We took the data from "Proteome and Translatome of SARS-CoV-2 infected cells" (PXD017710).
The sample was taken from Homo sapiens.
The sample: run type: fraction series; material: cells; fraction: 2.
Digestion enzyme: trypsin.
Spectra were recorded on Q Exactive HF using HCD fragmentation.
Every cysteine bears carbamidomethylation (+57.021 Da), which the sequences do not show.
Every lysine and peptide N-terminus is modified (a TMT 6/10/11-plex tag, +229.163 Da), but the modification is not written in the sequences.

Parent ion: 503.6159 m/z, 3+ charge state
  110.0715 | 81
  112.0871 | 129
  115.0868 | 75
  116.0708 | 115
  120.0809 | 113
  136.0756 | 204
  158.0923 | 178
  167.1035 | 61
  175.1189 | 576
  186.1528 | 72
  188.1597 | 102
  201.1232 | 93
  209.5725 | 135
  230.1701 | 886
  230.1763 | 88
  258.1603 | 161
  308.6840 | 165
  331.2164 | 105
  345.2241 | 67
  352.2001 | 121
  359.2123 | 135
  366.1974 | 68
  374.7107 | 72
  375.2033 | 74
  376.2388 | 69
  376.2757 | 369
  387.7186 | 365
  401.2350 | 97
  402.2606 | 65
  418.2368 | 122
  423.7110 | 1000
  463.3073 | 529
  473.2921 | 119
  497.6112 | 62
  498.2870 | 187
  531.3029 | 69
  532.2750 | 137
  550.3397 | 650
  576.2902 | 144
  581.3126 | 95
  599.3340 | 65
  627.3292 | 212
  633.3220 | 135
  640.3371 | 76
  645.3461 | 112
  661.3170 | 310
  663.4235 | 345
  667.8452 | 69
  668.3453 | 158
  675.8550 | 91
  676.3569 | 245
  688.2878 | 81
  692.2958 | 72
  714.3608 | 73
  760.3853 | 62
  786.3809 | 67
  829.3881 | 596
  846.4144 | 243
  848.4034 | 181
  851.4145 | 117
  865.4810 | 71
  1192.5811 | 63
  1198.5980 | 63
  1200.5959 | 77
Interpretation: ERESDLSSK
Estimated probability: 0.99
PTMs: only the fixed ones; Molecular formula: C57[13C]8H111N15[15N]2O23; Calculated monoisotopic mass: 1507.8248 Da; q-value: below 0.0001; Protein: Kinectin (KTN1, Q86UP2); Order not fixed by the main ion series: none
Peaks accounted for: 112.0871 = Imm-R-NH3; 201.1232 = internal LS; 230.1701 = whole tag; 258.1603 = b2++; 331.2164 = a1+; 359.2123 = b1+; 366.1974 = b4++; 376.2757 = y1+; 423.7110 = b5++; 463.3073 = y2+; 497.6112 = parent-H2O+++; 498.2870 = b2-NH3+; 550.3397 = y3+; 627.3292 = b3-NH3+; 663.4235 = y4+; 714.3608 = b4-NH3+; 829.3881 = b5-NH3+; 846.4144 = b5+; 865.4810 = y6+